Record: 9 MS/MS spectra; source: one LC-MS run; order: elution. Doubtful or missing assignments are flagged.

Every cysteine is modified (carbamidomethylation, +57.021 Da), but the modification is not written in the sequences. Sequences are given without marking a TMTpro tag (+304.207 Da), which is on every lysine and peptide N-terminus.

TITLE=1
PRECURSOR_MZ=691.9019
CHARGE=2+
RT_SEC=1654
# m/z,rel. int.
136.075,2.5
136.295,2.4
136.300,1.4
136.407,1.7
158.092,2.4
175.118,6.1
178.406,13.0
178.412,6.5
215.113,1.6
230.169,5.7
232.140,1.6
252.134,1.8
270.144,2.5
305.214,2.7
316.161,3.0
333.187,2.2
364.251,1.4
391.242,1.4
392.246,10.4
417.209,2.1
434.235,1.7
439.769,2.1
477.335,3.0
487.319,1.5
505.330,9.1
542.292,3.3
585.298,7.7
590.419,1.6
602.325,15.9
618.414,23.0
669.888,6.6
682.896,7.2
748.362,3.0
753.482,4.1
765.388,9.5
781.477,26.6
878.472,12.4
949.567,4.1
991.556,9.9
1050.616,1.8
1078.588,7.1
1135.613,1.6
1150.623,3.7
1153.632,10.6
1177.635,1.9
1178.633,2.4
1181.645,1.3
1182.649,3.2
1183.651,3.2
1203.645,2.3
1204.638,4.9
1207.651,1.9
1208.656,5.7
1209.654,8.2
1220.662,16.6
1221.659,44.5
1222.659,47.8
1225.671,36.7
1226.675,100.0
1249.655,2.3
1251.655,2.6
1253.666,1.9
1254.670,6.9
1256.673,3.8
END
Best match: SILYPATTGR
Confidence: 99%
Not ruled out: none
Molecular formula: C56[13C]7H104N14[15N]2O18
Calculated mass: 1381.7890 Da
Assignments: Y immonium (136.075) | y1-NH3 (158.092) | y1 (175.118) | y2-NH3 (215.113) | y2 (232.140) | int PAT-H2O (252.134) | int PAT (270.144) | tag ion (305.214) | y3-NH3 (316.161) | y3 (333.187) | a1 (364.251) | b1 (392.246) | y4-NH3 (417.209) | y4 (434.235) | a2 (477.335) | b2-H2O (487.319) | b2 (505.330) | y6-NH3 (585.298) | a3 (590.419) | y6 (602.325) | b3 (618.414) | p-H2O^2+ (682.896) | y7-NH3 (748.362) | a4 (753.482) | y7 (765.388) | b4 (781.477) | y8 (878.472) | b6 (949.567) | y9 (991.556) | b7 (1050.616)

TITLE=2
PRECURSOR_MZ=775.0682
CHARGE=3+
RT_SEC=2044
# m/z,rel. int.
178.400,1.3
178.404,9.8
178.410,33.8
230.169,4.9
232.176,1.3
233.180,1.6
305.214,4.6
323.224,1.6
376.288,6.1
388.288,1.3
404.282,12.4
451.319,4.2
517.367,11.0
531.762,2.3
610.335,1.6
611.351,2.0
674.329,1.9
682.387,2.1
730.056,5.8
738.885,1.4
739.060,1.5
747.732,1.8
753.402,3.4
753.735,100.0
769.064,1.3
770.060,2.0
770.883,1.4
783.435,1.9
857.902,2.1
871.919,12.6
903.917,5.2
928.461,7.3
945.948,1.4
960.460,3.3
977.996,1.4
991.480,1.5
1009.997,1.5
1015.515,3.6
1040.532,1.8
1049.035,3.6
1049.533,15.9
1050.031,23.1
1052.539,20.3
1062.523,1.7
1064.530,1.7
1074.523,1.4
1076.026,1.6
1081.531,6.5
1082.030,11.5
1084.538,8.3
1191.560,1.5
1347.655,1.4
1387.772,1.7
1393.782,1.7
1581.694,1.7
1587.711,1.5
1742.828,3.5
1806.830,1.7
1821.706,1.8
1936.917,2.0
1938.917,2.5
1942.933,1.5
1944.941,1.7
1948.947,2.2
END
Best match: VLPM[+15.9949]NTGVEAGETACK with a sodium ion in place of a proton (+21.982 Da); the site is not settled
Confidence: 90%
Not ruled out: none
Assignments: tag ion (305.214) | a1 (376.288) | b1 (404.282) | y1 (451.319) | b2 (517.367) | y7^2+ (531.762) | y2 (611.351) | y10^2+ (674.329) | y3 (682.387) | p-CH4SO^3+ (753.735) | p-H2O^3+ (769.064) | y4 (783.435) | y14-CH4SO^2+ (871.919) | y14^2+ (903.917) | y15-CH4SO^2+ (928.461) | y15^2+ (960.460) | y6 (991.480) | y7 (1062.523) | y8 (1191.560) | y10 (1347.655) | y14-CH4SO (1742.828) | y14 (1806.830)

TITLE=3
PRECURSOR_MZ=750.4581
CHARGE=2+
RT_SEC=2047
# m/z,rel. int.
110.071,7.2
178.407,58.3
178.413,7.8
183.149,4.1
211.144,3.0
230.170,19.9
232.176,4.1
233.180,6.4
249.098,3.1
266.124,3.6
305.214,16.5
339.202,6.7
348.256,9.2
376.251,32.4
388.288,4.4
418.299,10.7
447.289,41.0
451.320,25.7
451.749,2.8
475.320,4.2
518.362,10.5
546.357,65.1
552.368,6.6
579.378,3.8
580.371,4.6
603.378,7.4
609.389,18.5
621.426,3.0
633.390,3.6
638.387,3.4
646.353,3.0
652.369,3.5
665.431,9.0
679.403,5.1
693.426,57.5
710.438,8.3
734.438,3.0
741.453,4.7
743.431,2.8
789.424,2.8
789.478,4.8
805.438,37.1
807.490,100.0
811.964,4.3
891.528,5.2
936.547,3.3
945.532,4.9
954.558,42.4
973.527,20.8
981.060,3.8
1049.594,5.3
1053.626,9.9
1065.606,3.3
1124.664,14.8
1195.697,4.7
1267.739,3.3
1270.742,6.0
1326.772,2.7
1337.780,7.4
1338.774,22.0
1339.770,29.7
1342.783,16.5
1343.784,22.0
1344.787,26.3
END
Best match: AAVFPTGTK
Confidence: 99%
Not ruled out: none
Molecular formula: C57[13C]14H116N12[15N]4O18
Calculated mass: 1498.9005 Da
Assignments: tag ion (305.214) | a1 (348.256) | b1 (376.251) | b2 (447.289) | y1 (451.320) | a3 (518.362) | b3 (546.357) | y2 (552.368) | y3 (609.389) | a4 (665.431) | b4 (693.426) | y4 (710.438) | p-H2O^2+ (741.453) | y5-H2O (789.478) | y5 (807.490) | b6 (891.528) | y6-H2O (936.547) | y6 (954.558) | b8 (1049.594) | y7 (1053.626) | y8 (1124.664)

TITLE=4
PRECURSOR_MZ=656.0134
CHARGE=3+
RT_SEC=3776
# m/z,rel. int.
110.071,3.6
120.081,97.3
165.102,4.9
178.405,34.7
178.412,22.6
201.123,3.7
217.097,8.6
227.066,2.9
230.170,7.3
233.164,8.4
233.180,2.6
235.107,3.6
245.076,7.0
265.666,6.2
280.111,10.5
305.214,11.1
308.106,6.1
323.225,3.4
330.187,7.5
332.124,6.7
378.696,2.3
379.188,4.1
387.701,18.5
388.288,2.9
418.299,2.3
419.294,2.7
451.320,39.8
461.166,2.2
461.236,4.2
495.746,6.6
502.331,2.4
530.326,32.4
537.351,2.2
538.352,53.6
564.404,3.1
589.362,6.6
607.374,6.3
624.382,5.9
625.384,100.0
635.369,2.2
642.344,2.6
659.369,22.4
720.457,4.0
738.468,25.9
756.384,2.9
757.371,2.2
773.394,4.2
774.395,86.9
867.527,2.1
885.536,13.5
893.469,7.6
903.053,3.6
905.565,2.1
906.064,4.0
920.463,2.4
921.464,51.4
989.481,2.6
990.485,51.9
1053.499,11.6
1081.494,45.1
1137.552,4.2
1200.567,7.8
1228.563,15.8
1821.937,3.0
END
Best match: PQEDFCFLSSK
Confidence: 99%
Not ruled out: none
Molecular formula: C76[13C]14H138N16[15N]4O26S
Calculated mass: 1965.0163 Da
Assignments: F immonium (120.081) | int LS (201.123) | int ED-H2O (227.066) | int ED (245.076) | int FC-CO (280.111) | tag ion (305.214) | int FC (308.106) | y1 (451.320) | a2 (502.331) | b2 (530.326) | y2 (538.352) | y3-H2O (607.374) | y3 (625.384) | b3-NH3 (642.344) | b3 (659.369) | y4-H2O (720.457) | y4 (738.468) | b4-H2O (756.384) | b4-NH3 (757.371) | b4 (774.395) | y5-H2O (867.527) | y5 (885.536) | a5 (893.469) | b5 (921.464) | a6 (1053.499) | b6 (1081.494) | a7 (1200.567) | b7 (1228.563)

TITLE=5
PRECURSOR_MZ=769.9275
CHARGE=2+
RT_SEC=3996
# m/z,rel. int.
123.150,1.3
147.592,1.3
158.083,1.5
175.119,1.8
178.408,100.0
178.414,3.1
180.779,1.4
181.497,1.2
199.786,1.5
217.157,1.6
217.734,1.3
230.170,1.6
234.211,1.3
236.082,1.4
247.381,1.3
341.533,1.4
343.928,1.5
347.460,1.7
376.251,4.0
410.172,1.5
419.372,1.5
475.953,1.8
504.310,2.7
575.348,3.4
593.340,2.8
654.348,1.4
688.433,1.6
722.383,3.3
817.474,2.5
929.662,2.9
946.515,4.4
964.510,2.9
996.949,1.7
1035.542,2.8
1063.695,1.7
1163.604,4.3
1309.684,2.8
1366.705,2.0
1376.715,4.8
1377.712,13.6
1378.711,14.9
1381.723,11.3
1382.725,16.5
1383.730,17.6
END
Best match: AQALEELTGFR
Confidence: 90%
Not ruled out: none
Molecular formula: C62[13C]7H112N16[15N]2O21
Calculated mass: 1537.8425 Da
Assignments: y1 (175.119) | b1 (376.251) | b2 (504.310) | b3 (575.348) | y5 (593.340) | b4 (688.433) | y6 (722.383) | b5 (817.474) | b6 (946.515) | y8 (964.510) | y9 (1035.542) | y10 (1163.604)

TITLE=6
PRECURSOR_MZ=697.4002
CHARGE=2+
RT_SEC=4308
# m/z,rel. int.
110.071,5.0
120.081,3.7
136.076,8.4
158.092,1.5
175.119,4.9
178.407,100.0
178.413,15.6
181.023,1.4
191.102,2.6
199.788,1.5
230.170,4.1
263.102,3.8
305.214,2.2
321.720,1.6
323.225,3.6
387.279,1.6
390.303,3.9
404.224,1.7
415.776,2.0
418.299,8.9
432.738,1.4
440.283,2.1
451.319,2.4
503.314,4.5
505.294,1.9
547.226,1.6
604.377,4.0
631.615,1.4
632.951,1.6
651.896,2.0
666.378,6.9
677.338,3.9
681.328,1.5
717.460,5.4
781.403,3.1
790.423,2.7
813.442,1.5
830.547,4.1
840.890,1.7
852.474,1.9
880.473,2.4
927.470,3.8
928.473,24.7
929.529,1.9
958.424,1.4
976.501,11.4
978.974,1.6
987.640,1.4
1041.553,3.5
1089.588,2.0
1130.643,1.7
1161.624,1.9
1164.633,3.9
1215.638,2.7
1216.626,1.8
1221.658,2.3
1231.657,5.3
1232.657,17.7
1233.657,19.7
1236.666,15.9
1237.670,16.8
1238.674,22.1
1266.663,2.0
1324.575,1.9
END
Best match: IWLLCTGAR
Confidence: 90%
Not ruled out: none
Molecular formula: C57[13C]7H105N15[15N]2O15S
Calculated mass: 1392.7872 Da
Assignments: y1-NH3 (158.092) | y1 (175.119) | tag ion (305.214) | a1 (390.303) | y4 (404.224) | b1 (418.299) | y5-NH3 (547.226) | b2 (604.377) | y6 (677.338) | b3 (717.460) | y7 (790.423) | b4 (830.547) | y8 (976.501) | b7-H2O (1130.643)

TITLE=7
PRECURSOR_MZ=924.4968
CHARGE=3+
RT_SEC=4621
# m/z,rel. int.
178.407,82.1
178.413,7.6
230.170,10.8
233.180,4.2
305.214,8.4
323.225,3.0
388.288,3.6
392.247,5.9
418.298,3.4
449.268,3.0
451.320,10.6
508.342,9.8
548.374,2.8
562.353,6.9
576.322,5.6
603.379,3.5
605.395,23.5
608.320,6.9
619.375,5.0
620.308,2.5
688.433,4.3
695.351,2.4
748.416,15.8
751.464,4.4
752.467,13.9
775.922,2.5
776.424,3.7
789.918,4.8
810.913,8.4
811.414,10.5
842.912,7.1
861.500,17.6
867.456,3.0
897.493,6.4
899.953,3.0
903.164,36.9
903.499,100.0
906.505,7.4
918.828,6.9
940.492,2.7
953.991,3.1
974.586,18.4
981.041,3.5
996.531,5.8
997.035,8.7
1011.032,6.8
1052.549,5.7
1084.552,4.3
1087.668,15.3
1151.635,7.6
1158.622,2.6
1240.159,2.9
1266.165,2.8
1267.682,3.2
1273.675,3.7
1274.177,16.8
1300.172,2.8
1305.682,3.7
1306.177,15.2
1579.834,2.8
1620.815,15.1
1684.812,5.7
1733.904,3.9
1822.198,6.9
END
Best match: SGLGELILPENEPGSSIM[+15.9949]PGK with a sodium ion in place of a proton (+21.982 Da) (unlocalised)
Confidence: 80%
Not ruled out: SGLGELILPENEP[+15.9949]GSSIMPGK, carrying a sodium ion in place of a proton (+21.982 Da) at an undetermined site, probability 5%
Assignments (best match): tag ion (305.214) | b1 (392.247) | b2 (449.268) | y1 (451.320) | y2 (508.342) | b3 (562.353) | y3 (605.395) | b4 (619.375) | y4-CH4SO (688.433) | b5 (748.416) | y13-CH4SO^2+ (810.913) | y13-CH4SO^2+ isotope (811.414) | y13^2+ (842.912) | b6 (861.500) | p-CH4SO^3+ (903.164) | p-CH4SO^3+ isotope (903.499) | p-NH3^3+ (918.828) | b7 (974.586) | b8 (1087.668) | y13-CH4SO (1620.815) | y13 (1684.812) | y14-CH4SO (1733.904)

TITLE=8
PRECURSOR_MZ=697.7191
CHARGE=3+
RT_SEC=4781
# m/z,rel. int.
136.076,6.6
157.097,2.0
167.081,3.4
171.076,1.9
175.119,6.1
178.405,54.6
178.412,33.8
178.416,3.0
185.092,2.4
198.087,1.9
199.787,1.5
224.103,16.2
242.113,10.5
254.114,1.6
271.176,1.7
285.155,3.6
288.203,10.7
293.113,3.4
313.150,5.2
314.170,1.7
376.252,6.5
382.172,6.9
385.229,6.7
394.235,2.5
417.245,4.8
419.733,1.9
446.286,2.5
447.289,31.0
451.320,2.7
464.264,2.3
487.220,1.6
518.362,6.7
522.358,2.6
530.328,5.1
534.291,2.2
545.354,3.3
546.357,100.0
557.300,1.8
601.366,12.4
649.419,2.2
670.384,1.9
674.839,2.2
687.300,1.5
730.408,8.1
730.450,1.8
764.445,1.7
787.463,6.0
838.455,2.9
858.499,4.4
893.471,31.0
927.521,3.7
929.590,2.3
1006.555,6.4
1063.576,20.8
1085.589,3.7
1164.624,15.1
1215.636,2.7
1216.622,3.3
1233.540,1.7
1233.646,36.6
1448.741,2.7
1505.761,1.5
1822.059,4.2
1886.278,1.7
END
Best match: AAVPSGAS[-18.0106]TGIYEALELR
Confidence: 90%
Not ruled out: none
Molecular formula: C87[13C]7H152N22[15N]2O29
Calculated mass: 2090.1333 Da
Assignments: Y immonium (136.076) | int PS-CO (157.097) | int PS-H2O (167.081) | int S[-18.0106]T (171.076) | y1 (175.119) | int PS (185.092) | int GAS[-18.0106] (198.087) | int PSG-H2O (224.103) | int PSG (242.113) | y2-NH3 (271.176) | y2 (288.203) | int YE (293.113) | int PSGA (313.150) | int EAL (314.170) | b1 (376.252) | int PSGAS[-18.0106] (382.172) | y3 (417.245) | b2 (447.289) | a3 (518.362) | y4 (530.328) | b3 (546.357) | y5 (601.366) | y6 (730.408) | b6 (787.463) | b7 (858.499) | y7 (893.471) | b8 (927.521) | y8 (1006.555) | y9 (1063.576) | b10 (1085.589) | y10 (1164.624) | y11-H2O (1215.636) | y11-NH3 (1216.622) | y11 (1233.646) | y14 (1448.741)

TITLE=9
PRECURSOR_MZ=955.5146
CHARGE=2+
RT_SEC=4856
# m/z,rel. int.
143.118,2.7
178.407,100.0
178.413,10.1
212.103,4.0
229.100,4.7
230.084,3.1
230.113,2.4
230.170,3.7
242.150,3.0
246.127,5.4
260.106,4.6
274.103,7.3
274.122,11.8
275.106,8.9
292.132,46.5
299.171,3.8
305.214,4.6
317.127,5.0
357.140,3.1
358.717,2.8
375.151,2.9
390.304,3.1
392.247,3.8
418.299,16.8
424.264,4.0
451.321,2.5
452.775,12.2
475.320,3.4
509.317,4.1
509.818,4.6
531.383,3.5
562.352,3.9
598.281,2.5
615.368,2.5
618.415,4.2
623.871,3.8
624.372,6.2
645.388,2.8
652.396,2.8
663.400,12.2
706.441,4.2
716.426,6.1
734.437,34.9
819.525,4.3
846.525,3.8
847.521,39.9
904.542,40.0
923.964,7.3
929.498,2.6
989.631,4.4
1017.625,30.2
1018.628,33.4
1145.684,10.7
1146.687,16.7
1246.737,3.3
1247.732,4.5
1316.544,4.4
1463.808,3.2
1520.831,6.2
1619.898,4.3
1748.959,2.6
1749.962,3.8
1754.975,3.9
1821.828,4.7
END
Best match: LGSTAIGIQTSEGVCL
Confidence: 99%
Not ruled out: none
Molecular formula: C75[13C]7H141N19[15N]2O28S
Calculated mass: 1909.0151 Da
Assignments: int QT-H2O (212.103) | int QT (230.113) | int IQ (242.150) | int VC (260.106) | int SEG (274.103) | y2-H2O (274.122) | y2 (292.132) | int GIQ (299.171) | tag ion (305.214) | int GVC (317.127) | int TSEG (375.151) | a1 (390.304) | b1 (418.299) | b2 (475.320) | b3 (562.352) | b4-H2O (645.388) | b4 (663.400) | a5 (706.441) | b5-H2O (716.426) | b5 (734.437) | a6 (819.525) | b6 (847.521) | b7 (904.542) | a8 (989.631) | b8 (1017.625) | b8 isotope (1018.628) | b9 (1145.684) | b10 (1246.737) | b10 isotope (1247.732)

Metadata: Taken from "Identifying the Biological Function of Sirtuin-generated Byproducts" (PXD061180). Source organism: Homo sapiens. The sample: strain: HCT116; material: cell lysate; extract: soluble fraction after 48-58 °C heat gradient; multiplexed treatments: water control, O-acetyl-ADP-ribose, ADP-ribose, nicotinamide, NAD, AMP (1 mM each). Proteins were digested with trypsin. How were the spectra acquired? On Orbitrap Fusion Lumos, using HCD.